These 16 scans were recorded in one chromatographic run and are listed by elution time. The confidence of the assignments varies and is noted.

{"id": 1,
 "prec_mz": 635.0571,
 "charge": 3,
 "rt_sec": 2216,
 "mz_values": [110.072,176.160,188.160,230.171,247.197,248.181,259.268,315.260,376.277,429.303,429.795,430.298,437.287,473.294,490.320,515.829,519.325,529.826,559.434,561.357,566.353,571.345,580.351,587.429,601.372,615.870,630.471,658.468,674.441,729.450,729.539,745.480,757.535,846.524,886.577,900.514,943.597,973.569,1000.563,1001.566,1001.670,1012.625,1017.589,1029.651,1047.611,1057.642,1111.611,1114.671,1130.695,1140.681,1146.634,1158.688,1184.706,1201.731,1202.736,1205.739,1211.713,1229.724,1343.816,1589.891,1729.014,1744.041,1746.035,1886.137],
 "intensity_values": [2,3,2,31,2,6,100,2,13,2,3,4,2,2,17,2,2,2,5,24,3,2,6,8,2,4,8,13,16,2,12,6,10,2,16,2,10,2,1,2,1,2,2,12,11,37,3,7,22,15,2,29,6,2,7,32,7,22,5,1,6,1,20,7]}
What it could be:
* [+229.1629]-K[+229.1629]AVEGNTALANK[+229.1629] | 99%
Calculated mass: 1902.1507 Da; Intensity explained: 56%; Bond coverage: 11 of 11; Source protein: Superoxide dismutase [Mn] (sodA, P54375); Observed mass: 1902.149 Da
Marked peaks: 1057.642 = b6, 230.171 = intact tag, 1158.688 = b7, 561.357 = y3, 1229.724 = b8, 1130.695 = a7, 490.320 = y2, 674.441 = y4, 886.577 = b4, 1140.681 = b7-H2O, 376.277 = y1, 658.468 = b2, 1029.651 = a6, 729.539 = a3, 943.597 = b5, 757.535 = b3, 587.429 = b1, 630.471 = a2, 1211.713 = b8-H2O, 745.480 = y5, 559.434 = a1, 846.524 = y6, 1201.731 = a8, 1017.589 = y8, 473.294 = y2-NH3, 1146.634 = y9, 1001.566 = y8-NH3 13C, 1000.563 = y8-NH3

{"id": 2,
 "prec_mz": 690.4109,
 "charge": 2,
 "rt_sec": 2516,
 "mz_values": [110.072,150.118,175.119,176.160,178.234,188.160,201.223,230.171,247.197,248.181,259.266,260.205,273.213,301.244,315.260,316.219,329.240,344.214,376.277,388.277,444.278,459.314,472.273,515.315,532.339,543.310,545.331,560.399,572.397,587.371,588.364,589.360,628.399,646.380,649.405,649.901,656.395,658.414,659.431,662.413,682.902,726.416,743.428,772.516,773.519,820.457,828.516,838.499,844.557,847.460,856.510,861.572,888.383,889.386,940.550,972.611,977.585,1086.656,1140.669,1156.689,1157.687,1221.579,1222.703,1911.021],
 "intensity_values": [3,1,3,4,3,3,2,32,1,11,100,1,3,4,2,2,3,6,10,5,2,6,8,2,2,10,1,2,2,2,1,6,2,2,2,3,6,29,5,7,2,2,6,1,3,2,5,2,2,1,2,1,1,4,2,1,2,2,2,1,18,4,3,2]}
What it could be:
* [+229.1629]-NQAISIM[+15.9949]K[+229.1629] picked at isotope +1 | 90%
Calculated mass: 1377.8056 Da; Intensity explained: 30%; Bond coverage: 7 of 7; Source protein: Uncharacterized protein YjcP (yjcP, O31638); Observed mass: 1378.807 Da (M+1 peak)
Marked peaks: 230.171 = intact tag, 543.310 = b3, 376.277 = y1, 472.273 = b2, 459.314 = y2-CH4SO, 656.395 = b4, 344.214 = b1, 743.428 = b5, 659.431 = y4-CH4SO, 828.516 = a6, 773.519 = y5-CH4SO 13C, 444.278 = a2, 572.397 = y3-CH4SO, 515.315 = a3, 628.399 = a4, 838.499 = b6-H2O, 856.510 = b6, 316.219 = a1, 772.516 = y5-CH4SO

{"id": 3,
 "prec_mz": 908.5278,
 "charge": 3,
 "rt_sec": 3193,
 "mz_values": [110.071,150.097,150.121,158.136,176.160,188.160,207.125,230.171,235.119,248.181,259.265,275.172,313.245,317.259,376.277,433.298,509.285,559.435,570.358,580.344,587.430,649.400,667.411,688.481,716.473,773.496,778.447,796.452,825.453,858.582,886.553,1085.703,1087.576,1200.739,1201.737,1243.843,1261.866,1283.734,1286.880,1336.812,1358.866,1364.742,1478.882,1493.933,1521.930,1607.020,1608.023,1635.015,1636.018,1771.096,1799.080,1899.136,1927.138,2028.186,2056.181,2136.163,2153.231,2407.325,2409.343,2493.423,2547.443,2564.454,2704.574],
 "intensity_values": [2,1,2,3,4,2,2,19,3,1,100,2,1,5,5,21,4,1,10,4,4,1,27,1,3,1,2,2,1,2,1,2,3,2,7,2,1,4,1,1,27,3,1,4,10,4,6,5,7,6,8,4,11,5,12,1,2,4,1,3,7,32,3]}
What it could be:
* [+229.1629]-K[+229.1629]EGLK[+229.1629]DYLYQEPHGK[+229.1629] picked at isotope +2 | 85%
* [+229.1629]-K[+229.1629]EGLK[+229.1629]DYLYQ[+0.9840]EPHGK[+229.1629] picked at isotope +1 | 10%
Either deamidation, or the instrument picked a heavier isotope.
Calculated mass: 2720.5673 Da; Intensity explained: 39%; Bond coverage: 12 of 14; Source protein: Spore coat protein G (cotG, P39801); Observed mass: 2722.562 Da (M+2 peak)
Marked peaks, taking the likeliest candidate: 1358.866 = b6, 667.411 = y4, 433.298 = y2, 230.171 = intact tag, 570.358 = y3, 1521.930 = b7, 1636.018 = b8 13C, 1608.023 = a8 13C, 1635.015 = b8, 376.277 = y1, 1493.933 = a7, 1607.020 = a8, 587.430 = b1, 716.473 = b2, 1087.576 = y7, 1243.843 = b5, 796.452 = y5, 778.447 = y5-H2O, 110.071 = imm H, 649.400 = y4-H2O, 688.481 = a2, 773.496 = b3, 559.435 = a1

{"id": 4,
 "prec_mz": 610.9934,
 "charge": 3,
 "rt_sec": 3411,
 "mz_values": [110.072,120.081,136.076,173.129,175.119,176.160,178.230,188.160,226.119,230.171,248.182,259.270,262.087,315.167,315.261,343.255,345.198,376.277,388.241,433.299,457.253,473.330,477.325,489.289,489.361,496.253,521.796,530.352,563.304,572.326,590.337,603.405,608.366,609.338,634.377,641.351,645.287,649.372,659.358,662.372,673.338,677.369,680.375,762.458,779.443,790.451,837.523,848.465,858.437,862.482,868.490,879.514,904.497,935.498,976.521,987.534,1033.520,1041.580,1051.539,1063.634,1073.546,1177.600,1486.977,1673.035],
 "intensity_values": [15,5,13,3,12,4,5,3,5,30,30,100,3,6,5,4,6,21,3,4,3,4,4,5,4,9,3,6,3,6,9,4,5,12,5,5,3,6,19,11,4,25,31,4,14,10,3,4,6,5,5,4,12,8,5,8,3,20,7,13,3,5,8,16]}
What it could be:
* [+229.1629]-GTTTSLNM[+15.9949]VALSYAR picked at isotope +1 | 99%
Calculated mass: 1828.9556 Da; Intensity explained: 41%; Bond coverage: 11 of 14; Source protein: Cysteine desulfurase SufS (sufS, O32164); Observed mass: 1829.958 Da (M+1 peak)
Marked peaks: 680.375 = y6, 230.171 = intact tag, 677.369 = b5, 659.358 = b5-H2O, 779.443 = y7, 136.076 = imm Y, 175.119 = y1, 609.338 = y5, 904.497 = b7, 790.451 = b6, 590.337 = b4, 496.253 = y4, 987.534 = b8-CH4SO, 1051.539 = b8, 315.167 = internal SLN, 572.326 = b4-H2O, 649.372 = a5, 976.521 = y9-CH4SO, 862.482 = y8-CH4SO, 489.289 = b3, 762.458 = a6, 388.241 = b2, 1033.520 = b8-H2O

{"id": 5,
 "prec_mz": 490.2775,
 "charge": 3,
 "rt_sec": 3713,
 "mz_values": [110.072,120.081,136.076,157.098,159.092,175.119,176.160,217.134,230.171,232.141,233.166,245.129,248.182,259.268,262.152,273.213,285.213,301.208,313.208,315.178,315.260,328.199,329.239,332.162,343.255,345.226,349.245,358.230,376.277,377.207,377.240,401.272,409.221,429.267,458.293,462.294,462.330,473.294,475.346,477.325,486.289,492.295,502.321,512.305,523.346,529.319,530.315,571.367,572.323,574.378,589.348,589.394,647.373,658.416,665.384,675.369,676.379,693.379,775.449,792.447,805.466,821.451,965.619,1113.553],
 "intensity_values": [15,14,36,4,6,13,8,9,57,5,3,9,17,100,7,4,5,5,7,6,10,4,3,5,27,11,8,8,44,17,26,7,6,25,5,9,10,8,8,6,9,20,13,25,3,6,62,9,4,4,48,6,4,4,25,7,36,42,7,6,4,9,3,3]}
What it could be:
* [+229.1629]-AGATYVSPFLGR picked at isotope +1 | 99%
Calculated mass: 1466.8085 Da; Intensity explained: 54%; Bond coverage: 11 of 11; Source protein: Transaldolase (tal, P19669); Observed mass: 1467.811 Da (M+1 peak)
Marked peaks: 530.315 = b4, 230.171 = intact tag, 589.348 = y5, 693.379 = b5, 136.076 = imm Y, 676.379 = y6, 665.384 = a5, 429.267 = b3, 512.305 = b4-H2O, 492.295 = y4, 120.081 = imm F, 502.321 = a4, 175.119 = y1, 345.226 = y3, 245.129 = internal PF, 217.134 = internal PF-CO, 358.230 = b2, 775.449 = y7, 401.272 = a3, 675.369 = b5-H2O, 792.447 = b6, 332.162 = internal SPF, 301.208 = b1, 232.141 = y2, 328.199 = y3-NH3, 273.213 = a1, 572.323 = y5-NH3

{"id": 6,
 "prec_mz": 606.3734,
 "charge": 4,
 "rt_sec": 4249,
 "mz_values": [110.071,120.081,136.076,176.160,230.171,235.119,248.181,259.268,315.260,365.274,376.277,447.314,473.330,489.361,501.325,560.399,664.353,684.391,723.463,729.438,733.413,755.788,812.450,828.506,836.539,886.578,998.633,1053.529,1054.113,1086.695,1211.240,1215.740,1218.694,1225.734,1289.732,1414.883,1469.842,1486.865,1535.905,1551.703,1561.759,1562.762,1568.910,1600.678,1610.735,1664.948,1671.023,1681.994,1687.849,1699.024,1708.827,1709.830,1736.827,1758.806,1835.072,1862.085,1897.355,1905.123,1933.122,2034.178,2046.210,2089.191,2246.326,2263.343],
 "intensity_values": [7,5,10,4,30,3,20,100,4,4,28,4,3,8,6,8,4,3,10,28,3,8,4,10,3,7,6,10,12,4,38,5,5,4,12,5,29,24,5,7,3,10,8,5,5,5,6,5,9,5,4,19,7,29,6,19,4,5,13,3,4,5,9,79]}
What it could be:
* [+229.1629]-K[+229.1629]GIEISERDVIYAIK[+229.1629] picked at isotope +1 | 99%
Calculated mass: 2420.4611 Da; Intensity explained: 37%; Bond coverage: 10 of 14; Source protein: PhoH-like protein (phoH, P46343); Observed mass: 2421.464 Da (M+1 peak)
Marked peaks: 1211.240 = prec++, 230.171 = intact tag, 1469.842 = b9-NH3, 376.277 = y1, 1486.865 = b9, 1862.085 = b12, 1933.122 = b13, 136.076 = imm Y, 723.463 = y4, 560.399 = y3, 1568.910 = b10-NH3, 489.361 = y2, 886.578 = b4, 1671.023 = a11, 1215.740 = b7, 1535.905 = y11, 1905.123 = a13, 1664.948 = y12, 1681.994 = b11-NH3, 1699.024 = b11, 2046.210 = b14, 1086.695 = b6, 836.539 = y5

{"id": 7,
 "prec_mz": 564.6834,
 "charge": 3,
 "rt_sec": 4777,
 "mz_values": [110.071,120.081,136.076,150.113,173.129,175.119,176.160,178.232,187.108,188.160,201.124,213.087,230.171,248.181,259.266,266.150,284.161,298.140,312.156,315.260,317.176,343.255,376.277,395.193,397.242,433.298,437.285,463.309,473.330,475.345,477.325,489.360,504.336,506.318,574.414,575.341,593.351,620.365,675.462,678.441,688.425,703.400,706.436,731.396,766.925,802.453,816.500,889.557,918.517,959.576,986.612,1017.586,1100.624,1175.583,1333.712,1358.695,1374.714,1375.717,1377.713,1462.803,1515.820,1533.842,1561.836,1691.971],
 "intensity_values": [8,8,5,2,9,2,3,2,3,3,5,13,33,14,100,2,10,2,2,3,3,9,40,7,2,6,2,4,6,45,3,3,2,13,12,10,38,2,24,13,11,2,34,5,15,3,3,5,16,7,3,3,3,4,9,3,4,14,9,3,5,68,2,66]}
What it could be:
* [+229.1629]-LYSLPN[+0.9840]VTVVK[+229.1629] | 99%
Calculated mass: 1691.0275 Da; Intensity explained: 42%; Bond coverage: 10 of 10; Source protein: NADH dehydrogenase (ahpF, P42974); Observed mass: 1691.028 Da
Marked peaks: 475.345 = y2, 376.277 = y1, 593.351 = b3, 706.436 = b4, 230.171 = intact tag, 675.462 = y4, 918.517 = b6, 506.318 = b2, 678.441 = a4, 574.414 = y3, 688.425 = b4-H2O, 575.341 = b3-H2O, 343.255 = b1, 136.076 = imm Y, 889.557 = y6, 1100.624 = b8-H2O, 315.260 = a1, 1017.586 = b7, 986.612 = y7, 312.156 = internal PN[+0.9840]V

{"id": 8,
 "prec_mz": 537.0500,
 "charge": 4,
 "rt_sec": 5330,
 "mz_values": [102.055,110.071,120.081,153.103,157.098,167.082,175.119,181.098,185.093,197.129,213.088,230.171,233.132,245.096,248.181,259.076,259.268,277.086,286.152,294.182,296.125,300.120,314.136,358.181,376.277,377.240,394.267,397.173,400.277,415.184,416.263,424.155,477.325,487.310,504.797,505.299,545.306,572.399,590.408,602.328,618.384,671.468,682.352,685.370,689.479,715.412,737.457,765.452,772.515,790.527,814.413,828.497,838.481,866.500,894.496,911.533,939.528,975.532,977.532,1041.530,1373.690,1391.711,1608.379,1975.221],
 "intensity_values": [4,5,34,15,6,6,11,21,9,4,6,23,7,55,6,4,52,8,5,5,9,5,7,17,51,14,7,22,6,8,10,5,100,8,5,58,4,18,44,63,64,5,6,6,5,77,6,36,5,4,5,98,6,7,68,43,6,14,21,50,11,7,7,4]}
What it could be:
* [+229.1629]-FQLFEM[+15.9949]PSETVLTK[+229.1629] picked at isotope +1 | 99%
Calculated mass: 2143.1641 Da; Intensity explained: 57%; Bond coverage: 11 of 13; Source protein: Acetate kinase (ackA, P37877); Observed mass: 2144.171 Da (M+1 peak)
Marked peaks: 477.325 = y2, 894.496 = b5, 618.384 = b3, 505.299 = b2, 245.096 = internal M[+15.9949]P, 376.277 = y1, 1041.530 = b6, 590.408 = y3, 765.452 = b4, 120.081 = imm F, 230.171 = intact tag, 977.532 = b6-CH4SO, 572.399 = y3-H2O, 377.240 = b1, 185.093 = internal PS, 296.125 = internal PSE-H2O, 277.086 = internal EM[+15.9949], 415.184 = internal PSET, 314.136 = internal PSE, 866.500 = a5, 1391.711 = b10-CH4SO, 737.457 = a4, 167.082 = internal PS-H2O, 157.098 = internal PS-CO, 689.479 = y4, 424.155 = internal FEM[+15.9949], 772.515 = y5-H2O, 671.468 = y4-H2O, 790.527 = y5, 102.055 = imm E, 259.076 = internal EM[+15.9949]-H2O

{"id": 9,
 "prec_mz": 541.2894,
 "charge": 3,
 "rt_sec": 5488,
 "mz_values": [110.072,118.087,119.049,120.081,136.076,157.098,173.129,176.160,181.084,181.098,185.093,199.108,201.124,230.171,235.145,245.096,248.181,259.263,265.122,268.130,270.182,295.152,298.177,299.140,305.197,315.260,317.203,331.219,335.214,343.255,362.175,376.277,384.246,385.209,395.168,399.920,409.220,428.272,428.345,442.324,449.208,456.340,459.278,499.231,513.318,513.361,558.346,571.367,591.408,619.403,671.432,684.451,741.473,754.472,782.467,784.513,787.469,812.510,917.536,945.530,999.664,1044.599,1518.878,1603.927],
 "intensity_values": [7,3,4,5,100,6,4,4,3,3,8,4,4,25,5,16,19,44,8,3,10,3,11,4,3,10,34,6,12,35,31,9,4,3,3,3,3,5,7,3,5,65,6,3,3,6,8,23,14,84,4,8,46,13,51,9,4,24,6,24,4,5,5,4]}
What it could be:
* [+229.1629]-LLYYYVQSPM[+15.9949]V picked at isotope +1 | 98%
Calculated mass: 1619.8472 Da; Intensity explained: 60%; Bond coverage: 10 of 10; Source protein: Putative aminopeptidase YhfE (yhfE, O07603); Observed mass: 1620.846 Da (M+1 peak)
Marked peaks: 136.076 = imm Y, 619.403 = b3, 456.340 = b2, 782.467 = b4, 343.255 = b1, 362.175 = y3, 230.171 = intact tag, 945.530 = b5, 245.096 = internal PM[+15.9949], 591.408 = a3, 754.472 = a4, 298.177 = y3-CH4SO, 315.260 = a1, 265.122 = y2, 185.093 = internal SP, 428.345 = a2, 917.536 = a5, 157.098 = internal SP-CO, 449.208 = y4, 1044.599 = b6, 201.124 = y2-CH4SO, 385.209 = y4-CH4SO, 118.087 = y1

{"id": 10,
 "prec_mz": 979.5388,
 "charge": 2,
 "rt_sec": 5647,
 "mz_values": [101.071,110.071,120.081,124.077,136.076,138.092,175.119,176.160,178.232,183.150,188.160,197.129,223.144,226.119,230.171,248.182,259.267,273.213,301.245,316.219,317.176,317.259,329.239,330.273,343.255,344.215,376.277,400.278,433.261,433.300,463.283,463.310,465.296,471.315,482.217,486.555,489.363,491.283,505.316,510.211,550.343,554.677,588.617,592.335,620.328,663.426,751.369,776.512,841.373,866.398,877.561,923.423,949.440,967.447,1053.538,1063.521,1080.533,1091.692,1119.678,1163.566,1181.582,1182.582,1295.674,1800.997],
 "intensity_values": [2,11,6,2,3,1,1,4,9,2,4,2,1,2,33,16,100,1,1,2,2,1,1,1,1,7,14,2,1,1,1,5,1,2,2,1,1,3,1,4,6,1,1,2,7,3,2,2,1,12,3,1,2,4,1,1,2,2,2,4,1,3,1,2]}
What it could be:
* [+229.1629]-NFEMDTLTLLSSK[+229.1629] picked at isotope +1 | 99%
Calculated mass: 1956.0644 Da; Intensity explained: 39%; Bond coverage: 12 of 12; Source protein: Aspartate-semialdehyde dehydrogenase (asd, Q04797); Observed mass: 1957.063 Da (M+1 peak)
Marked peaks: 230.171 = intact tag, 376.277 = y1, 866.398 = b5, 620.328 = b3, 344.215 = b1, 550.343 = y3, 120.081 = imm F, 463.310 = y2, 967.447 = b6, 1163.566 = b8-H2O, 1182.582 = b8 13C, 663.426 = y4, 491.283 = b2, 877.561 = y6, 1080.533 = b7, 776.512 = y5, 751.369 = b4, 316.219 = a1, 949.440 = b6-H2O, 592.335 = a3, 1091.692 = y8, 1181.582 = b8

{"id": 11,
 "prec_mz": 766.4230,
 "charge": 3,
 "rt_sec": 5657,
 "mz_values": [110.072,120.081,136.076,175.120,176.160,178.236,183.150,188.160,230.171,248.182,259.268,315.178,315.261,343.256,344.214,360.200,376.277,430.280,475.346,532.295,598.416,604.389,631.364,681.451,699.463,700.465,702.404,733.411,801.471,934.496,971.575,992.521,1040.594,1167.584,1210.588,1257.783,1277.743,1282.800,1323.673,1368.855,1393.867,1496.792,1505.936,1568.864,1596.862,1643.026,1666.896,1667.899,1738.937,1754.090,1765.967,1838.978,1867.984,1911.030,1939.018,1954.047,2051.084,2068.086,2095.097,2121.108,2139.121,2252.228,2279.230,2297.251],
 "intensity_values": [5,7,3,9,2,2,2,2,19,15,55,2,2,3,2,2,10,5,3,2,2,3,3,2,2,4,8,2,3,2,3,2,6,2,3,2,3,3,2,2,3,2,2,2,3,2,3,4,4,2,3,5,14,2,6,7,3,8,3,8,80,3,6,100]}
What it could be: no confident match
Observed mass: 2296.247 Da

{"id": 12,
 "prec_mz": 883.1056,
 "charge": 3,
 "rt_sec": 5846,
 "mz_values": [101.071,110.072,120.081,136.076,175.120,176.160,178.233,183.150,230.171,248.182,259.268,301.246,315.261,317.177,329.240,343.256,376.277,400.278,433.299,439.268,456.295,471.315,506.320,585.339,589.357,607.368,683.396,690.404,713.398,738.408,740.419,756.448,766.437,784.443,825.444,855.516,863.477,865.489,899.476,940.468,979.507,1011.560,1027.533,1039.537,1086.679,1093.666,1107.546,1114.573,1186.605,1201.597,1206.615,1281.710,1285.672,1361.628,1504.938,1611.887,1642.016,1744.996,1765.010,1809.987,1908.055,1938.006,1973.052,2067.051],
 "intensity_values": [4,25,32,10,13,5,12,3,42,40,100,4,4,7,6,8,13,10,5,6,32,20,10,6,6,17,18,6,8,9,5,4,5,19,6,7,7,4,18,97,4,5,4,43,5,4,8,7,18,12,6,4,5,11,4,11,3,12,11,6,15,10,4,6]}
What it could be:
* [+229.1629]-LYTMSDVFVC[+57.0215]SSQWQEPLAR picked at isotope +1 | 99%
Calculated mass: 2645.2821 Da; Intensity explained: 49%; Bond coverage: 17 of 19; Source protein: Spore coat protein SA (cotSA, P46915); Observed mass: 2646.295 Da (M+1 peak)
Marked peaks: 940.468 = b6, 1039.537 = b7, 230.171 = intact tag, 456.295 = y4, 120.081 = imm F, 899.476 = y7, 1186.605 = b8, 607.368 = b3, 175.120 = y1, 1201.597 = y10, 1361.628 = y11, 136.076 = imm Y, 506.320 = b2, 738.408 = b4, 343.256 = b1, 713.398 = y6, 1114.573 = y9, 439.268 = y4-NH3, 825.444 = b5, 585.339 = y5, 589.357 = b3-H2O, 1285.672 = b9, 101.071 = imm Q, 315.261 = a1, 1027.533 = y8

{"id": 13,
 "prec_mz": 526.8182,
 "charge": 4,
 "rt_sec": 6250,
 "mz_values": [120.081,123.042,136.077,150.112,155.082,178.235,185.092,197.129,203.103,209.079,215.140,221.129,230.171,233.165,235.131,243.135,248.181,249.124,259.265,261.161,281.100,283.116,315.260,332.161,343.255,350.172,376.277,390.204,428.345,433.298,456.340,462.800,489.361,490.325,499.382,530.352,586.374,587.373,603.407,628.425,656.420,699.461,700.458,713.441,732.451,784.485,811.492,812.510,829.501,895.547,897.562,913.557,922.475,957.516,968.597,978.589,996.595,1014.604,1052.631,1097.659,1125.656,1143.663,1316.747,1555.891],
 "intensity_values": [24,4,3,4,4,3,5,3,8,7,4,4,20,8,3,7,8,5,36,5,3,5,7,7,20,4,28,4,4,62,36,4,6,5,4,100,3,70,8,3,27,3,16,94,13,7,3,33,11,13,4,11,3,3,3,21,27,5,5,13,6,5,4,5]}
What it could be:
* [+229.1629]-LIAEGVTTFIEIGPGK[+229.1629] picked at isotope +1 | 99%
Calculated mass: 2102.2393 Da; Intensity explained: 78%; Bond coverage: 13 of 15; Source protein: Malonyl CoA-acyl carrier protein transacylase (fabD, P71019); Observed mass: 2103.244 Da (M+1 peak)
Marked peaks: 530.352 = y3, 713.441 = b5, 587.373 = y4, 433.298 = y2, 456.340 = b2, 812.510 = b6, 376.277 = y1, 996.595 = b8-H2O, 656.420 = b4, 120.081 = imm F, 343.255 = b1, 230.171 = intact tag, 700.458 = y5, 895.547 = b7-H2O, 913.557 = b7, 829.501 = y6, 203.103 = internal TT, 233.165 = internal FI-CO, 332.161 = internal TTF-H2O, 243.135 = internal IE, 315.260 = a1, 249.124 = internal TF, 1555.891 = b13-H2O, 1014.604 = b8, 185.092 = internal TT-H2O, 1143.663 = b9-H2O, 261.161 = internal FI, 428.345 = a2, 390.204 = internal FIE, 215.140 = internal IE-CO, 221.129 = internal TF-CO, 499.382 = a3, 155.082 = internal GP, 350.172 = internal TTF, 628.425 = a4, 811.492 = y6-H2O

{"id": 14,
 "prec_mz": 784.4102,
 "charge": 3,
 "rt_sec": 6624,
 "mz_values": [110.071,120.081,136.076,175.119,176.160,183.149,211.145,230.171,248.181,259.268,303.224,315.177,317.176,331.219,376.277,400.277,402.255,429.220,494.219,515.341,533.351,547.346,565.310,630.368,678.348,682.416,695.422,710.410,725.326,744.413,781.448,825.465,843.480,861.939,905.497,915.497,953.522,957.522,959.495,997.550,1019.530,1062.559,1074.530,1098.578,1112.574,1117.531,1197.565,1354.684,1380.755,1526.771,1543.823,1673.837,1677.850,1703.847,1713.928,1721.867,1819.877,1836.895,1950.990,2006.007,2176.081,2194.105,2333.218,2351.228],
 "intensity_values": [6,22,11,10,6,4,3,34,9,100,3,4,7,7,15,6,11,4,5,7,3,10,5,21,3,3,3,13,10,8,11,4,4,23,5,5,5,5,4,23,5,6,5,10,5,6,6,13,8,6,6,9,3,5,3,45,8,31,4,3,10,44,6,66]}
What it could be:
* [+229.1629]-TALDGGVNFIDTAFIYGLGR, carrying a sodium ion in place of a proton (+21.982 Da) at an undetermined site | 90%
Source protein: Uncharacterized oxidoreductase YccK (yccK, P46905); Observed mass: 2350.209 Da
Marked peaks: 2351.228 = prec, 1721.867 = y16, 230.171 = intact tag, 1836.895 = y17, 997.550 = y9, 120.081 = imm F, 630.368 = b4, 1354.684 = b11, 402.255 = b2, 136.076 = imm Y, 175.119 = y1, 1673.837 = b14, 1819.877 = y17-NH3, 744.413 = b6, 515.341 = b3, 331.219 = b1, 1526.771 = b13, 1117.531 = y10-NH3, 1703.847 = y16-H2O, 565.310 = y5, 957.522 = b8, 825.465 = y7, 843.480 = b7, 303.224 = a1

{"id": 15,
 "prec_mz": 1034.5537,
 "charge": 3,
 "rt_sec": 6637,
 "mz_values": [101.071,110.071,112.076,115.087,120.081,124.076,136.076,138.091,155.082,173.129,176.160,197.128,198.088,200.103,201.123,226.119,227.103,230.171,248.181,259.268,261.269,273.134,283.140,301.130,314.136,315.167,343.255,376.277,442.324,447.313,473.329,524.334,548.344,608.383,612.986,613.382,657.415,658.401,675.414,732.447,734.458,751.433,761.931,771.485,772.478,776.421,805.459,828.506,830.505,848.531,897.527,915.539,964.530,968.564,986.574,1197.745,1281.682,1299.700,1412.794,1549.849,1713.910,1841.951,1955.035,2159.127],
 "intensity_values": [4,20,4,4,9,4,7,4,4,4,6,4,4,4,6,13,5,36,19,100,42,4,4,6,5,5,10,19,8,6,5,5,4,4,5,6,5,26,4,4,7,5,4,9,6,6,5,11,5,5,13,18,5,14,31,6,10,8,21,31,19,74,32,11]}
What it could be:
* [+229.1629]-LVSELGSAPESIHYELFGPQLSLAQSV picked at isotope +1 | 98%
Calculated mass: 3099.6331 Da; Intensity explained: 58%; Bond coverage: 13 of 26; Source protein: Flavohemoprotein (hmp, P49852); Observed mass: 3100.639 Da (M+1 peak)
Marked peaks: 1841.951 = b15, 230.171 = intact tag, 1955.035 = b16, 1549.849 = b13, 986.574 = b8, 658.401 = b4, 1412.794 = b12, 110.071 = imm H, 915.539 = b7, 968.564 = b8-H2O, 226.119 = internal PQ, 897.527 = b7-H2O, 828.506 = b6, 2159.127 = b18, 1281.682 = b11-H2O, 343.255 = b1, 771.485 = b5, 120.081 = imm F, 442.324 = b2, 1299.700 = b11, 136.076 = imm Y, 201.123 = internal SI, 301.130 = internal HY, 315.167 = y3-H2O, 227.103 = internal PE, 314.136 = internal PES, 200.103 = internal AQ, 173.129 = internal SI-CO, 283.140 = internal GPQ, 273.134 = internal HY-CO, 155.082 = internal GP, 101.071 = imm Q

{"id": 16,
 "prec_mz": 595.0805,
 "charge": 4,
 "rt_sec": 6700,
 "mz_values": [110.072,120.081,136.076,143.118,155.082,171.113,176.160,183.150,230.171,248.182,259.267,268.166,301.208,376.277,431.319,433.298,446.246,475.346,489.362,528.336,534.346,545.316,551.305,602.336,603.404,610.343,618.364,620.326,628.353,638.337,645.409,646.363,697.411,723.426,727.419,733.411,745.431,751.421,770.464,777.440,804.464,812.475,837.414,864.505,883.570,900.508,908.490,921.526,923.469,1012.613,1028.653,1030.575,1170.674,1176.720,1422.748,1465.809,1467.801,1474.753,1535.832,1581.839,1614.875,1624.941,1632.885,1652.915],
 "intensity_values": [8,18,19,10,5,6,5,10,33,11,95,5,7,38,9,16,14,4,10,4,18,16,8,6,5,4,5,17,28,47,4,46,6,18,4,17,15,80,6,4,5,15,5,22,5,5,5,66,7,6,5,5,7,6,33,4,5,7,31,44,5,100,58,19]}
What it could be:
* [+229.1629]-SEVTVPLETLFNVYTGK[+229.1629] and a sodium ion in place of a proton (+21.982 Da), position not fixed by the fragments | 90%
Source protein: Uncharacterized protein YqfD (yqfD, P54469); Observed mass: 2376.293 Da
Marked peaks: 1632.885 = y12, 646.363 = b4, 1581.839 = b12, 376.277 = y1, 230.171 = intact tag, 1422.748 = y10, 1535.832 = y11, 628.353 = b4-H2O, 136.076 = imm Y, 534.346 = y3, 120.081 = imm F, 545.316 = b3, 433.298 = y2, 745.431 = b5, 446.246 = b2, 1170.674 = y8, 697.411 = y4, 1467.801 = b11, 1614.875 = y12-H2O, 908.490 = y14-NH3++, 618.364 = a4, 727.419 = b5-H2O

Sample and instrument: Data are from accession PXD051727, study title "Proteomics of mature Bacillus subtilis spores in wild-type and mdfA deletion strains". The origin of the sample is Bacillus subtilis PY79. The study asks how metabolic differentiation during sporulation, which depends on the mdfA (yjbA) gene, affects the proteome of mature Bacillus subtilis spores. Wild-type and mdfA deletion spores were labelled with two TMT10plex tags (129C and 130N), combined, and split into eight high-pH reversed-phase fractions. Experimental condition: strain: PY79; material: mature spores; extract: high pH reversed-phase peptide fraction; fraction: 6. The digest was prepared with trypsin. Which instrument? Orbitrap Fusion.